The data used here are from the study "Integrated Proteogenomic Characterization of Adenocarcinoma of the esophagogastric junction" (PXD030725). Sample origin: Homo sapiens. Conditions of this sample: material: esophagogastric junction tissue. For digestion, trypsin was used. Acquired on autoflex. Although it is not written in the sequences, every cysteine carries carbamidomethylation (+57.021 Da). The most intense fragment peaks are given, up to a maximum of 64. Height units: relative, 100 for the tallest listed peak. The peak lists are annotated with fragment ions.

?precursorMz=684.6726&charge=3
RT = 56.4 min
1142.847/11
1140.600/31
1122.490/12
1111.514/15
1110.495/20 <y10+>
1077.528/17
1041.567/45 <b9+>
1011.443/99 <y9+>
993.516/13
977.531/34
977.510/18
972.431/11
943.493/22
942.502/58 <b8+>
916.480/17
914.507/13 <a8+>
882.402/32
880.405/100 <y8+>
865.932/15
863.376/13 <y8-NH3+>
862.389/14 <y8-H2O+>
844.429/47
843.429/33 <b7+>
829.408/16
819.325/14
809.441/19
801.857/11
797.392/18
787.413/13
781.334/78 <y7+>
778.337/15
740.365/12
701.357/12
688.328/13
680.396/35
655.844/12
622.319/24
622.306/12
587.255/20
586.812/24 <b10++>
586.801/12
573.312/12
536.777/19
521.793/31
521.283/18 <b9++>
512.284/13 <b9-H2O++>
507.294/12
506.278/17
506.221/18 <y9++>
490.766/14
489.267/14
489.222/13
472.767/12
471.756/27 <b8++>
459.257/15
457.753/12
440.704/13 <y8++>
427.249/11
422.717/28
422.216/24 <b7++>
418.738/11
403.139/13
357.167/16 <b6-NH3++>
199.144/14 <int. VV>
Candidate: KYSHVDLVVMVDGFEGEK
Chance of being right: 90%
Calculated mass: 2051.0034 Da
Mass error: -3.6 ppm
Explained intensity: 45%
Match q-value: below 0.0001
Precursor neutral mass: 2050.996 Da
Residues the ladder does not order: K1-L7, D12-K18
Likely interfering peptide: LKDPANFQYPAESVLAYK/3 at m/z 685.36, with 680.396 is y6+, 809.441 is y7+, 977.531 is y9+, 1077.528 is b9+